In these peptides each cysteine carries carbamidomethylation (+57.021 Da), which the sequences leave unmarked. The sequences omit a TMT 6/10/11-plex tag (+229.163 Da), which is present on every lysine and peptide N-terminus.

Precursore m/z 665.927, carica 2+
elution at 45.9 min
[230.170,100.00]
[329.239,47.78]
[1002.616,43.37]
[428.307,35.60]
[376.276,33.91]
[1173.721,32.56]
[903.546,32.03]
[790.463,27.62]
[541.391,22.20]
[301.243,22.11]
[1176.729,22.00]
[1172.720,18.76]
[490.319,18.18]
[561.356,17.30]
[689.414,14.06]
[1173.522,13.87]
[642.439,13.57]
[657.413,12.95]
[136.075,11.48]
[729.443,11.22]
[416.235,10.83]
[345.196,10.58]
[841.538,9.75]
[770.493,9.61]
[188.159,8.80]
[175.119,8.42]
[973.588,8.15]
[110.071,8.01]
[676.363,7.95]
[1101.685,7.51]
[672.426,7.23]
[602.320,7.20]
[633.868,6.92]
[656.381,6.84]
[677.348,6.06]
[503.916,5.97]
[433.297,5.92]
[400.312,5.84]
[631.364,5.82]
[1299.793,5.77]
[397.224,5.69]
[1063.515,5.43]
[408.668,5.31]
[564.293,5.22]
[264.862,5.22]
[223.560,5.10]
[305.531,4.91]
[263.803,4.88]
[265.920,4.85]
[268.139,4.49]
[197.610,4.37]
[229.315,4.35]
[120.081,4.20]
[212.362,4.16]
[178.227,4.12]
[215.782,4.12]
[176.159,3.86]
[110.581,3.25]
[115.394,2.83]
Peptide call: VVLTQANK
Match probability: 0.99
Alternatives: none found
PTMs: only the fixed ones
Calculated mass: 1329.8386 Da
Bonds covered: 7 of 7
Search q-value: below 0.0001
Source protein: Protein transport protein Sec31A (SEC31A, A0ABI7YAX8)
Order not fixed by the main ion series: none
Ions assigned:
376.276	y1
490.319	y2
561.356	y3
689.414	y4
790.463	y5
903.546	y6
1002.616	y7
329.239	b1
428.307	b2
541.391	b3
642.439	b4
770.493	b5
841.538	b6
301.243	a1
400.312	a2
657.413	p-NH3²⁺
230.170	cleaved tag

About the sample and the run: The sample was prepared from Felis catus. Sample conditions: material: kidney cortex. Proteolytic enzyme: trypsin. Mass spectrometer: Orbitrap Fusion Lumos.